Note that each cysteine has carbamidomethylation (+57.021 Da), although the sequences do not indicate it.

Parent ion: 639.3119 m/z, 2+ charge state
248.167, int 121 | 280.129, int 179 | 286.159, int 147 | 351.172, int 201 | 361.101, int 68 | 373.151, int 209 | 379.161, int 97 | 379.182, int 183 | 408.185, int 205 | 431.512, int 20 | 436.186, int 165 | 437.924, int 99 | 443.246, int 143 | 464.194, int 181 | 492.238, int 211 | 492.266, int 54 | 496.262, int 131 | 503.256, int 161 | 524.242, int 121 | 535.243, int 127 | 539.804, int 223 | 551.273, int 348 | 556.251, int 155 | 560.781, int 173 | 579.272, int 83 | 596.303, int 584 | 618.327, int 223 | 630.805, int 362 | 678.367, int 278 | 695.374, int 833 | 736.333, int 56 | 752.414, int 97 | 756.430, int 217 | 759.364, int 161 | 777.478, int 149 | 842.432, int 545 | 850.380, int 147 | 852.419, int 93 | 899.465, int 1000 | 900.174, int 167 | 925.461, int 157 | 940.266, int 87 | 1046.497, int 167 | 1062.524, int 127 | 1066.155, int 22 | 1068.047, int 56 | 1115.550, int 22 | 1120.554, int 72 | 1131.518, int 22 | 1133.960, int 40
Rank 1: SAGYGFVSFNTK 0.99
Precursor error: +0.3 ppm
Explained intensity: 48%
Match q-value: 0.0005
Precursor neutral mass: 1276.609 Da
Interpreted peaks: 379.16 (b4), 408.19 (a5), 436.19 (b5), 492.24 (y4-NH3), 551.27 (y10-H2O^2+), 579.27 (y5-NH3), 596.30 (y5), 630.81 (precursor-NH3^2+), 695.37 (y6), 842.43 (y7), 899.47 (y8), 1062.52 (y9), 1131.52 (b11)

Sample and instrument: Source organism: Nicotiana benthamiana. Recorded for this sample: material: leaf; treatment: TurboID-EYFP-p14 (bait); extract: streptavidin enrichment of biotinylated proteins; dose: 200 µM biotin; time: 40 h post-infiltration plus 6 h biotin; method: timsTOF Pro 2, DDA. The protein sample was treated with trypsin for digestion.